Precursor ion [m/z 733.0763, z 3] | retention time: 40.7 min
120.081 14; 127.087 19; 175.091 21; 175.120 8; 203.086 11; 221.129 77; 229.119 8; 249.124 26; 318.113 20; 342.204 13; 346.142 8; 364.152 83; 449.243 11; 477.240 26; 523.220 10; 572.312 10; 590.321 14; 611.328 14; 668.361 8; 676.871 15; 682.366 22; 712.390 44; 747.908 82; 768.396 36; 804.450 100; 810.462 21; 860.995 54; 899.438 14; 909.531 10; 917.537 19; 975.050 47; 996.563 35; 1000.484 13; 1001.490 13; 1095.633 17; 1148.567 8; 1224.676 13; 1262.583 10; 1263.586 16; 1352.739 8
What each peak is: 175.120 [y1 +R], 611.328 [y5], 682.366 [y6 +A], 810.462 [y7 +K], 909.531 [y8 +V], 996.563 [y9 +S], 1095.633 [y10 +V], 1224.676 [y11 +E], 1352.739 [y12 +Q], 676.871 [y12^2], 712.390 [y13^2 +A], 747.908 [y14^2 +A], 804.450 [y15^2 +L], 860.995 [y16^2 +L], 917.537 [y17^2 +L], 975.050 [y18^2 +D], 249.124 [b2 +TF], 364.152 [b3 +D], 477.240 [b4 +L], 590.321 [b5 +L], 668.361 [y12-17^2], 346.142 [b3-18], 572.312 [b5-18], 221.129 [a2], 449.243 [a4], 229.119 [int. DL], 342.204 [int. DLL], 120.081 [Imm-F]
Proposed peptide: TFDLLLAAQEVSVKAHEAVR
Match confidence: 99%
Modified residues: none
Calculated mass: 2196.1903 Da
Precursor error: +7.6 ppm
Intensity explained: 81%
From protein: Cytochrome c nitrite reductase subunit NrfA (nrfA, Q72EF3)
Species: Nitratidesulfovibrio vulgaris
Probable co-eluting peptide: AMDFTMPYFDVK [z=2] - 203.086 [b2], 318.113 [b3], 768.396 [y6], 899.438 [y7], 1000.484 [y8], 1262.583 [y10]

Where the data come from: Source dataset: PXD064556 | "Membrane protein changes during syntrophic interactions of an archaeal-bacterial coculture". Species listed for the study: Nitratidesulfovibrio vulgaris str. Hildenborough and Methanococcus maripaludis S2. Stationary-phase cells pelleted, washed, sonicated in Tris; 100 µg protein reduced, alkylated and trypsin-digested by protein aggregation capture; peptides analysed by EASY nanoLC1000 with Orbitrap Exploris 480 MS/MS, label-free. The sample: material: whole cells; medium: CCMA medium, anaerobic, 37 °C; time: stationary phase. The digesting enzyme was trypsin. Measured on Orbitrap Exploris 480 (HCD).